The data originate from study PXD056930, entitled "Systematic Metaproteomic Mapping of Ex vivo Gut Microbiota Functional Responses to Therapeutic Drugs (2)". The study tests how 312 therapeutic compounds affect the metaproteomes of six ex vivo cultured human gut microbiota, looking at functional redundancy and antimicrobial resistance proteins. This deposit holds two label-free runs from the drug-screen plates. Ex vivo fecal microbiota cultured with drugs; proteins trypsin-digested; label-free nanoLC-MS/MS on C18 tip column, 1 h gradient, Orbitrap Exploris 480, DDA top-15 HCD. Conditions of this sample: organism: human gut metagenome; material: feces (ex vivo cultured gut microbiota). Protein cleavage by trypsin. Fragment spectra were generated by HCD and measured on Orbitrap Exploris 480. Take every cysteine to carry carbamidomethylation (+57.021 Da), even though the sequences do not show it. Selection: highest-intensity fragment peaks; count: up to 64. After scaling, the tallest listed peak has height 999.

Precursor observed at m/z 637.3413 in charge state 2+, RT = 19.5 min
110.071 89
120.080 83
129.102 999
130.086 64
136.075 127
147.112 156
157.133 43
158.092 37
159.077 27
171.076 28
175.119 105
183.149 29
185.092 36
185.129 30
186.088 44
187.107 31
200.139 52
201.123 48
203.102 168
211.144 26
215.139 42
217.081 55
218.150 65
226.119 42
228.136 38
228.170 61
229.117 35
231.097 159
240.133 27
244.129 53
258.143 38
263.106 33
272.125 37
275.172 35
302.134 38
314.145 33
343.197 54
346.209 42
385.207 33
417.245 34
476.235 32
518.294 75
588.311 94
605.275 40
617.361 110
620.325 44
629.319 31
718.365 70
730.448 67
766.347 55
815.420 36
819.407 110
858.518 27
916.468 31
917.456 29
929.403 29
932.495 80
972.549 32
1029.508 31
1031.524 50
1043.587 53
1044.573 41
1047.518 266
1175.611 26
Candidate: TEANQIVTAAQK (highly likely, 90%)
PTMs: none
Chemical formula: C53H92N16O20
Monoisotopic mass: 1272.6674 Da
Error: +0.5 ppm
Cleavages seen: 9 of 11
Observed mass: 1272.668 Da
Order not fixed by the main ion series: T1-E2, N4-Q5
Peak identities: 147.112 (y1), 275.172 (y2), 346.209 (y3), 417.245 (y4), 518.294 (y5), 617.361 (y6), 730.448 (y7), 972.549 (y9), 1043.587 (y10), 231.097 (b2), 302.134 (b3), 129.102 (y1-H2O), 130.086 (y1-NH3), 258.143 (y2-NH3), 203.102 (a2), 226.119 (TAA-H2O internal), 244.129 (TAA internal), 314.145 (ANQ internal), 343.197 (VTAA internal)